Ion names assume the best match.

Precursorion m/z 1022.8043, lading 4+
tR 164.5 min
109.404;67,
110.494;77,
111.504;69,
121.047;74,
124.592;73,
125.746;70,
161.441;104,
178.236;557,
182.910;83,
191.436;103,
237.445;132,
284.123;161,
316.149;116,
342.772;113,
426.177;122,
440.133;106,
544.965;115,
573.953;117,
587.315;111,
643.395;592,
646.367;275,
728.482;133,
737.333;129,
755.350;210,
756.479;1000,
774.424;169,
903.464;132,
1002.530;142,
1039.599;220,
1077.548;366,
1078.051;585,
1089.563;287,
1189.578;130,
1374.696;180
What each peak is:
| m/z | ion |
|---|---|
| 646.367 | y5 |
| 774.424 | y6 |
| 903.464 | y7 |
| 1002.530 | y8 |
| 1089.563 | y9 |
| 1374.696 | y12 |
| 1077.548 | y20(2+) |
| 643.395 | b4 |
| 756.479 | b5 |
| 1039.599 | b8 |
| 728.482 | a5 |
| 284.123 | internal PAD |
| 316.149 | internal TVD |
| 426.177 | internal PPAC[+57.0215] |
| 1078.051 | y20(2+)+i |
Match: [+229.1629]-SLVNIPADGVTVDPTLLPPAC[+57.0215]LGALGDLSVEQPVQFR - 0.90
Elemental formula: C180[13C]4H300N45[15N]O56S
Monoisotopic mass: 4087.1867 Da
Intensity explained: 65%
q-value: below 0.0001
Species: Felis catus
Neutral mass: 4087.188 Da

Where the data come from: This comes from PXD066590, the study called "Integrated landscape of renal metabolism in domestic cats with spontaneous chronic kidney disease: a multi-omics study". Material from Felis catus was analysed. Sample conditions: material: kidney cortex. The digestion used trypsin. Measurements were performed with Orbitrap Fusion Lumos as the instrument.